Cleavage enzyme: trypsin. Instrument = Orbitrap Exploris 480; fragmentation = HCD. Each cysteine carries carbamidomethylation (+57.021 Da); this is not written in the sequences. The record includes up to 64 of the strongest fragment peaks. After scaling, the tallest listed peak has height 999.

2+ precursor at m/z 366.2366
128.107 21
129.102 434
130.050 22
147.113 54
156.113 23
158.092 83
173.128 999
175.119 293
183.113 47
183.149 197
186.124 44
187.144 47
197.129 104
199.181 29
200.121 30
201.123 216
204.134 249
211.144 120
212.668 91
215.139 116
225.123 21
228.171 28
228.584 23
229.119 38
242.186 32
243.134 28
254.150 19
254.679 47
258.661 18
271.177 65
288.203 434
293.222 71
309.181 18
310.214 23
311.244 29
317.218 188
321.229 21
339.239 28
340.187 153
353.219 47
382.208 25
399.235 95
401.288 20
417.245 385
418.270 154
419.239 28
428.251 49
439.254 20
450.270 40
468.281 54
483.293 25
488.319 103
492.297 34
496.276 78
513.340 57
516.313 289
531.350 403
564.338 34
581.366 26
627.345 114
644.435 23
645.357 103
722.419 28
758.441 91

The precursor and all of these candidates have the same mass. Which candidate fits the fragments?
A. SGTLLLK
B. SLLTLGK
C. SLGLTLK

Which one? B, SLLTLGK. Matched b and y ions per candidate: 2 for A, 7 for B and 4 for C.

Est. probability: 99%
Explained peaks: 147.113 (y1) | 204.134 (y2) | 317.218 (y3) | 418.270 (y4) | 531.350 (y5) | 644.435 (y6) | 201.123 (b2) | 129.102 (y1-H2O) | 186.124 (y2-H2O) | 513.340 (y5-H2O) | 183.113 (b2-H2O) | 173.128 (a2)